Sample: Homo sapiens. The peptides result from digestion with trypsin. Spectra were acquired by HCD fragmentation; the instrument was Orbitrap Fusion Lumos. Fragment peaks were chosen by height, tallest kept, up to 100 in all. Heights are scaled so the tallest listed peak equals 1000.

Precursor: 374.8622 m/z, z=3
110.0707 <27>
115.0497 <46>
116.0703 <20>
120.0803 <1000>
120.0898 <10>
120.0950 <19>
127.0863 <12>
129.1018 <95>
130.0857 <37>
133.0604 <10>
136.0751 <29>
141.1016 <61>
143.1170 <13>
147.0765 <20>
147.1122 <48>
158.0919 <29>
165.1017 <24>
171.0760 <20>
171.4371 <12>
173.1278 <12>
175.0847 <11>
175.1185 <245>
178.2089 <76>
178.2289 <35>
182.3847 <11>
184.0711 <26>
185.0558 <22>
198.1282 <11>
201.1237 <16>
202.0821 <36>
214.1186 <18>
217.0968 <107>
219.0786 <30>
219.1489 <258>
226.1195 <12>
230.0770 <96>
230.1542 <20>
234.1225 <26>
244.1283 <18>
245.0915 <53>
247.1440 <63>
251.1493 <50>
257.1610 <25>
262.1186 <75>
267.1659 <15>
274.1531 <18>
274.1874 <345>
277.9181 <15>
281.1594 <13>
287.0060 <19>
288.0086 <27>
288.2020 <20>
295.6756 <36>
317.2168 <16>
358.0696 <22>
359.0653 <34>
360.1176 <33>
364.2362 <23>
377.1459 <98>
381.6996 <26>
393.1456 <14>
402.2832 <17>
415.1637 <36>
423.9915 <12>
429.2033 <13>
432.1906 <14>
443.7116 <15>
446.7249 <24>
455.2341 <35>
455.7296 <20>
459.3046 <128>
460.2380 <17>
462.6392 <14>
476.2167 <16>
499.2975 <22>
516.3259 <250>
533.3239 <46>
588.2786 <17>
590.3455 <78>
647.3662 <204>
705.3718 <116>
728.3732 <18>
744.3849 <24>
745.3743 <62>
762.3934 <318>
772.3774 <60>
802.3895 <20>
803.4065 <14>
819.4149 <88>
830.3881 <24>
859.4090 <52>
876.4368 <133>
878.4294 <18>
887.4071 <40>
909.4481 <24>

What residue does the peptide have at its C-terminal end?
Arginine, written R.

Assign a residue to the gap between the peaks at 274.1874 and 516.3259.
The residue matching the gap of 242.1385 is lysine (K) with a diglycine remnant of ubiquitin, residue mass 242.1379.

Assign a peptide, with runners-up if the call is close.
  VFNDMK[+114.0429]VR: 99%

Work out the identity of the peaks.
F immonium = 120.0803, y1-NH3+ = 158.0919, y1+ = 175.1185, internal-ND-CO = 202.0821, a2+ = 219.1489, internal-ND = 230.0770, internal-FN-CO = 234.1225, b2+ = 247.1440, y2-NH3+ = 257.1610, internal-FN = 262.1186, y2+ = 274.1874, internal-FND = 377.1459, y5++ = 381.6996, b4+ = 476.2167, y3-NH3+ = 499.2975, y3+ = 516.3259, internal-DMK[+114.0429]V = 588.2786, y4+ = 647.3662, y5-H2O+ = 744.3849, y5+ = 762.3934, y6-NH3+ = 859.4090, y6+ = 876.4368

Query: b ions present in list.
b2 and b4.

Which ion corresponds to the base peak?
The ion F immonium gives the peak at m/z 120.0803; it corresponds to the immonium ion of phenylalanine.

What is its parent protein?
Cofilin-1 (CFL1, P23528), residues 14 to 21 (not unique: other genes encoding it, 1).